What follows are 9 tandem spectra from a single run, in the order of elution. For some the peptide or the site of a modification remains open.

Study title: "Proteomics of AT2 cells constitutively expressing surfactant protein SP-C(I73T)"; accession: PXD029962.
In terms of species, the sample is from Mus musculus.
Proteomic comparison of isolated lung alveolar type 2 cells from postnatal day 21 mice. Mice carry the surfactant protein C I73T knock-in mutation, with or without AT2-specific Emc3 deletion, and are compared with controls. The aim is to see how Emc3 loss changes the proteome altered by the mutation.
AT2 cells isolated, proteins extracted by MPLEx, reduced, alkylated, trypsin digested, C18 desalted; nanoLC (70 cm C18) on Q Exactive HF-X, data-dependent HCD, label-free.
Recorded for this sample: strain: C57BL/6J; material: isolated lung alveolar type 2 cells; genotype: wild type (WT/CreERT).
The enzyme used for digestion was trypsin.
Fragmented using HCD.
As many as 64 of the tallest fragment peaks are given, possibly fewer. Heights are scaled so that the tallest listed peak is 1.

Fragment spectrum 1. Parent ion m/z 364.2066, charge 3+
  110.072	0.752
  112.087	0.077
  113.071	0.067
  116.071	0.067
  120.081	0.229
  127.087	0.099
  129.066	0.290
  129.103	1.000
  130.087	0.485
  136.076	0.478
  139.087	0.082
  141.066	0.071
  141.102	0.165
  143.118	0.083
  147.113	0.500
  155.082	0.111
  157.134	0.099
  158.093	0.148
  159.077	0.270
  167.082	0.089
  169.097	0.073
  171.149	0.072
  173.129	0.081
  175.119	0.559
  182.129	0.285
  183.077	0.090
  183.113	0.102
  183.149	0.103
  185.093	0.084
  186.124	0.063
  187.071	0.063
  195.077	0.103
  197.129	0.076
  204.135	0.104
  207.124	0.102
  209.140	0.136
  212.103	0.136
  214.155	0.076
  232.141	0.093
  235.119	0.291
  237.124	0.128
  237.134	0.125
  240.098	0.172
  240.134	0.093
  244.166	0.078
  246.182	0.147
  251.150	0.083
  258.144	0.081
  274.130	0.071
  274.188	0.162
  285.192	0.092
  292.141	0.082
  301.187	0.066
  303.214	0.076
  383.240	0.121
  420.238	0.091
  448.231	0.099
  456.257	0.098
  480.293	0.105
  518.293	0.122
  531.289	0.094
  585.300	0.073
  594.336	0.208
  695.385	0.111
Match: ALT[Dehydrated]QTGGPHVK, likely
Fragment matches:
ion	m/z
y1	147.113
y2	246.182
y3	383.240
y4	480.293
y6	594.336
y7	695.385
y1-H2O	129.103
y1-NH3	130.087
a2	157.134
int(GGP)	212.103
int(GPH)	292.141
immonium H	110.072

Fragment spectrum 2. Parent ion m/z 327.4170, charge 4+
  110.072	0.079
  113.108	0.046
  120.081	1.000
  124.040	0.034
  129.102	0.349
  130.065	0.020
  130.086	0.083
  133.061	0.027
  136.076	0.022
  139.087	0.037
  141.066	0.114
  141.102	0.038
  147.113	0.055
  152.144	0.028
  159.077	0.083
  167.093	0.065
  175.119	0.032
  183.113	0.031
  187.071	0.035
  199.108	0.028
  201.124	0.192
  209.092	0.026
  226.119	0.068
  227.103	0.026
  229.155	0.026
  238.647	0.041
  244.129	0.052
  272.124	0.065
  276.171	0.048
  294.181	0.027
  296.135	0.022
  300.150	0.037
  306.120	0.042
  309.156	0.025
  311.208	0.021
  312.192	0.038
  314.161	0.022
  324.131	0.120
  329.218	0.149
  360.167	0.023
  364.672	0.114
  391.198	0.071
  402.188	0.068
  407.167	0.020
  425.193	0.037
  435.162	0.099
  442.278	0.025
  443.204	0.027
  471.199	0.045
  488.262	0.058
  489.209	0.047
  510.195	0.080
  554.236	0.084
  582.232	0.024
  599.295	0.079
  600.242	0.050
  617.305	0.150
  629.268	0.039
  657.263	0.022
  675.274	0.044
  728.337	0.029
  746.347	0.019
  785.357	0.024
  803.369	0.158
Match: FKDLGEEH[Carbamidomethyl]FK, likely
Fragment matches:
ion	m/z
y1	147.113
y2	294.181
y3	488.262
y4	617.305
y4(2+)	309.156
y5	746.347
y6	803.369
y6(2+)	402.188
b2	276.171
b3	391.198
y1-H2O	129.102
y1-NH3	130.086
y4-H2O	599.295
y4-H2O(2+)	300.150
y5-H2O	728.337
y5-H2O(2+)	364.672
y6-H2O	785.357
b4-NH3(2+)	244.129
int(GE-CO)	159.077
int(GE)	187.071
int(EH[Carbamidomethyl]-CO)	296.135
int(EH[Carbamidomethyl]-H2O)	306.120
int(EH[Carbamidomethyl])	324.131
int(EH[Carbamidomethyl]F)	471.199
int(GEEH[Carbamidomethyl])	510.195
int(EEH[Carbamidomethyl]F)	600.242
immonium H	110.072
immonium F	120.081

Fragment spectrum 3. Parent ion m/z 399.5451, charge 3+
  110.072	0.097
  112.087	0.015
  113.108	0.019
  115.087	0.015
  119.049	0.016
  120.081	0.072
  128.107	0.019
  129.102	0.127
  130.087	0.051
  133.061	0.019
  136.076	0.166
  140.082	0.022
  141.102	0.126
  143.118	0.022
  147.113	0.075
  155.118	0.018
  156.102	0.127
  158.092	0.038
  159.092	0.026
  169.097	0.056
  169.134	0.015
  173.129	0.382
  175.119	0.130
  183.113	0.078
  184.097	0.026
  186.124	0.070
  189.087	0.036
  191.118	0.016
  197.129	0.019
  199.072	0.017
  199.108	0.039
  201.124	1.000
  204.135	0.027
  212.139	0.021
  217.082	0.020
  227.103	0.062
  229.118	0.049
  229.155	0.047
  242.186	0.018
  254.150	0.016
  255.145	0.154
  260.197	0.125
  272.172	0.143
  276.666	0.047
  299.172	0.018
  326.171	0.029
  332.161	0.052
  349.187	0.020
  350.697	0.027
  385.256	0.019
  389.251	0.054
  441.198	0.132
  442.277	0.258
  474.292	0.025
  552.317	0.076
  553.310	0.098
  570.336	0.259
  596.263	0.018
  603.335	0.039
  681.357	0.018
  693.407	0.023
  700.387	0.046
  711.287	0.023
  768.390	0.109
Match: DISLSEYK[Carbamidomethyl]GK, likely
Fragment matches:
ion	m/z
y1	147.113
y2	204.135
y3	389.251
y4	552.317
y5	681.357
y6	768.390
b2	229.118
y1-H2O	129.102
y1-NH3	130.087
y2-H2O	186.124
a2	201.124
immonium Y	136.076

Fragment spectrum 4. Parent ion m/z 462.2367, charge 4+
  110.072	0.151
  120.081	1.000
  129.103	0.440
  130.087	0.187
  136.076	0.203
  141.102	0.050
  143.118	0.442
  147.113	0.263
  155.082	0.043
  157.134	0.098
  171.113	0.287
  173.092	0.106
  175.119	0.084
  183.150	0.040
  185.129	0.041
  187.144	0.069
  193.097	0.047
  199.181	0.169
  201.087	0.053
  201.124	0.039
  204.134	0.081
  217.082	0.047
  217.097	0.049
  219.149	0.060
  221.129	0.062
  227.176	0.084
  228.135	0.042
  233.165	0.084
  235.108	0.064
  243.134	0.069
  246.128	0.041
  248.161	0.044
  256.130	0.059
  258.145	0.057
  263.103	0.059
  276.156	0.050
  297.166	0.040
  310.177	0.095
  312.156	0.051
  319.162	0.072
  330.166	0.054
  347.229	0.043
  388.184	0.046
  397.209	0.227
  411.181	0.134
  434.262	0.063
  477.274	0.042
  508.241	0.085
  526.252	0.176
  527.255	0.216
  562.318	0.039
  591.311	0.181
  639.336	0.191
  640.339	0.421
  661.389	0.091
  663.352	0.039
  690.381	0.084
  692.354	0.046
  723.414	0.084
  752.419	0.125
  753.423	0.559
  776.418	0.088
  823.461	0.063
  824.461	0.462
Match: C[Carbamidomethyl]LHPLASETFVSK[Carbamidomethyl]DGK, likely
Fragment matches:
ion	m/z
y1	147.113
y2	204.134
y3	319.162
y5	591.311
y6	690.381
b3	411.181
b6	692.354
y1-H2O	129.103
y1-NH3	130.087
a2	246.128
int(SK[Carbamidomethyl]D)	388.184
immonium H	110.072
immonium F	120.081

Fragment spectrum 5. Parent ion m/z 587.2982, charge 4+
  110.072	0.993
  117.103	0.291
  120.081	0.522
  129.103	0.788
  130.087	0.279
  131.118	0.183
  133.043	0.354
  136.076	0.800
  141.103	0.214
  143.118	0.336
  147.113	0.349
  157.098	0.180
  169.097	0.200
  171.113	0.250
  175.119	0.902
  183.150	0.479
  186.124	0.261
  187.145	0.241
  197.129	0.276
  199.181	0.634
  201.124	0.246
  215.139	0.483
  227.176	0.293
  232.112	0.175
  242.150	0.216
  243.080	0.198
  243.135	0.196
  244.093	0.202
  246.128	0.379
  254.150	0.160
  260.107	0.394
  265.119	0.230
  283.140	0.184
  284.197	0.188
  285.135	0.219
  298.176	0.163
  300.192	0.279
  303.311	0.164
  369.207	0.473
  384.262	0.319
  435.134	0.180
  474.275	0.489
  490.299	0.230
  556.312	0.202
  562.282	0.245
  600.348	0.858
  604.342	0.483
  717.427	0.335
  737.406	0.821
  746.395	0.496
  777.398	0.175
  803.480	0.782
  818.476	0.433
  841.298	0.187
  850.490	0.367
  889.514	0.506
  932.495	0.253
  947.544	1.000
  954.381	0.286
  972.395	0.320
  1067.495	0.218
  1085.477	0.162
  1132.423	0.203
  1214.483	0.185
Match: VC[Carbamidomethyl]IDSEHSSDTLLATLNK[Carbamidomethyl]TGK, toss-up
Fragment matches:
ion	m/z
y1	147.113
y4	490.299
y5	604.342
y6	717.427
y7	818.476
y8	889.514
b2	260.107
y1-H2O	129.103
y1-NH3	130.087
y2-H2O	186.124
a2	232.112
immonium H	110.072
immonium C(cam)	133.043

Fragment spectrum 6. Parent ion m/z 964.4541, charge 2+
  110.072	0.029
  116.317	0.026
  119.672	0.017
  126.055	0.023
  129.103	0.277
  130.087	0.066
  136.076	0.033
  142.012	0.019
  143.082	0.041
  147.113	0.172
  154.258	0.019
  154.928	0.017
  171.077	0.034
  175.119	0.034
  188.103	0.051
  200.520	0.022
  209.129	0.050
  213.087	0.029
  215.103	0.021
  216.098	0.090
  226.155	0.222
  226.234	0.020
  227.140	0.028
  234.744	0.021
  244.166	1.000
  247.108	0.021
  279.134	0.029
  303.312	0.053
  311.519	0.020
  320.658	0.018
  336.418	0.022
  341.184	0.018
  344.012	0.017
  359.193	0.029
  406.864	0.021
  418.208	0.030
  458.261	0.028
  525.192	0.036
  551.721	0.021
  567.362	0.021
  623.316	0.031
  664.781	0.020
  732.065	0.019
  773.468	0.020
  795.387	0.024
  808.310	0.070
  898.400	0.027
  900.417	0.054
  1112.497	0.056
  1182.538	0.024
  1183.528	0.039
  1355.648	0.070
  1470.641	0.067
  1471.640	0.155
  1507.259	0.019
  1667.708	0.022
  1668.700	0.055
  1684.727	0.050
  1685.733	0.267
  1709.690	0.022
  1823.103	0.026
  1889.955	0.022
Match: NTGTEAPDYLATVDVDPK, carrying a sodium ion in place of a proton (+21.982 Da) at an undetermined site, toss-up
Fragment matches:
ion	m/z
y1	147.113
y2	244.166
y3	359.193
y4	458.261
b2	216.098
b5	525.192
b8	808.310
b14	1470.641
b16	1684.727
y1-H2O	129.103
y1-NH3	130.087
y2-H2O	226.155
y2-NH3	227.140
y3-H2O	341.184
b16-NH3	1667.708
a2	188.103
int(PD)	213.087
int(VD)	215.103
immonium Y	136.076

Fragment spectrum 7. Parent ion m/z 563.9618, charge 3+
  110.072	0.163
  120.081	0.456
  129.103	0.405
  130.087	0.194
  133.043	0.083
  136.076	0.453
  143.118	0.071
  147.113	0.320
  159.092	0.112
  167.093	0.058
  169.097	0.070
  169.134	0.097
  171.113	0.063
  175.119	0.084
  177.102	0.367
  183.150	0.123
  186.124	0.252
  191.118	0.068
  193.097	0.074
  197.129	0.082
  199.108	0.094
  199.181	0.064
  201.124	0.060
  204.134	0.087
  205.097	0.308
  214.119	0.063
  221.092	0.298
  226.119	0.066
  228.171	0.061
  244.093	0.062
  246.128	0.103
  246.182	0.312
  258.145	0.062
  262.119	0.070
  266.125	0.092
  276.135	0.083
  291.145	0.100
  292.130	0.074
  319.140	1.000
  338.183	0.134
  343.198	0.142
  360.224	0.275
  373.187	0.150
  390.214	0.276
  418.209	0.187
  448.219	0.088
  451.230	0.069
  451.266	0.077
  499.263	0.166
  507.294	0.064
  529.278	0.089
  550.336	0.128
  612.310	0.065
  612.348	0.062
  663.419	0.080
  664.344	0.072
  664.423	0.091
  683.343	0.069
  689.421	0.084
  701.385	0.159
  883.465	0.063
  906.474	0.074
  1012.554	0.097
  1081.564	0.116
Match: YGAFGLPTTVAH[Carbamidomethyl]VDGK, likely
Fragment matches:
ion	m/z
y1	147.113
y2	204.134
y5	612.310
y6	683.343
y8	883.465
y10	1081.564
b2	221.092
b3	292.130
y1-H2O	129.103
y1-NH3	130.087
y2-H2O	186.124
a2	193.097
int(GAF)	276.135
int(PTTVAH[Carbamidomethyl])	664.344
immonium H	110.072
immonium F	120.081
immonium Y	136.076

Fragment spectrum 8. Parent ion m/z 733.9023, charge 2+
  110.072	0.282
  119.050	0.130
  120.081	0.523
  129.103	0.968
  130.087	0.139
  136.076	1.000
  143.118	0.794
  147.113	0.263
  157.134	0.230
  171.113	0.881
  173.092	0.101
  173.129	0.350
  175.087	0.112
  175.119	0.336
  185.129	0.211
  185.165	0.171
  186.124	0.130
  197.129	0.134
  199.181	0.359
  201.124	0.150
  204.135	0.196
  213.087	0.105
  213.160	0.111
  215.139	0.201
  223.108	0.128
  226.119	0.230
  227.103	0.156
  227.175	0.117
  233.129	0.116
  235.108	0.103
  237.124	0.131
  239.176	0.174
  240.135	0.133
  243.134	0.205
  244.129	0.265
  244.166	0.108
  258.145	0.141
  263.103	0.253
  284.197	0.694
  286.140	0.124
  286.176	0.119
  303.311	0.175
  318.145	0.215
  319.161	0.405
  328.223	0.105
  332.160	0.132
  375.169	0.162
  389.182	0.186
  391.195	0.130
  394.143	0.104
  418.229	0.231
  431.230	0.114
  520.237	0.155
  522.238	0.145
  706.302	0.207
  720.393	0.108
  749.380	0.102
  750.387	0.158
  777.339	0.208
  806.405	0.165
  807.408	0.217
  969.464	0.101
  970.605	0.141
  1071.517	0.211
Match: AVLITYGPYAVN[Deamidated]GK, near certain
Error: +5.7 ppm
Backbone bonds with an ion: 9 of 13
Fragment matches:
ion	m/z
y1	147.113
y2	204.135
y3	319.161
y4	418.229
y7	749.380
y8	806.405
y9	969.464
b2	171.113
b3	284.197
y1-H2O	129.103
y1-NH3	130.087
y2-H2O	186.124
a2	143.118
int(AVN[Deamidated])	286.140
int(YGP)	318.145
int(LIT)	328.223
int(PYA)	332.160
int(GPYA)	389.182
int(PYAV)	431.230
immonium Y	136.076

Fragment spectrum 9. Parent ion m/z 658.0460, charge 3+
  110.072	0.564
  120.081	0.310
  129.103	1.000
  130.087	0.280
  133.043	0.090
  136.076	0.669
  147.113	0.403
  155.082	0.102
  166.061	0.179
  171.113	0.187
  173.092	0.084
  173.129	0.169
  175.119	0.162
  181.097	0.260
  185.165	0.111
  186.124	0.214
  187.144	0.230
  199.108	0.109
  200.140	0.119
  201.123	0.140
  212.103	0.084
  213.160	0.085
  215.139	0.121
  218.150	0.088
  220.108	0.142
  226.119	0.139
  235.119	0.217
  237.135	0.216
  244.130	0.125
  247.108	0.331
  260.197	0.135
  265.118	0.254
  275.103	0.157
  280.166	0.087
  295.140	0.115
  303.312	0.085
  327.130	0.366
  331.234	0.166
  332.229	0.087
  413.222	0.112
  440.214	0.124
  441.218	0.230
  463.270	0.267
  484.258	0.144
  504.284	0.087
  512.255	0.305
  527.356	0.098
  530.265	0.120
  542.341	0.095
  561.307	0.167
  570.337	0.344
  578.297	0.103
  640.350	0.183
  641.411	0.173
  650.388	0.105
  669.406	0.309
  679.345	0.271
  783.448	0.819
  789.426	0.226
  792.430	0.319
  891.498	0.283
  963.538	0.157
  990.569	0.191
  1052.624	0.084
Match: IRVNSVNPTVVLTDMGKK selected as M+1, near certain
Backbone bonds with an ion: 11 of 17
Fragment matches:
ion	m/z
y1	147.113
y3	332.229
y4	463.270
y5	578.297
y6	679.345
y7	792.430
y8	891.498
y9	990.569
b5	570.337
b6	669.406
b7	783.448
y1-H2O	129.103
y1-NH3	130.087
b9-H2O	963.538
a5	542.341
a6	641.411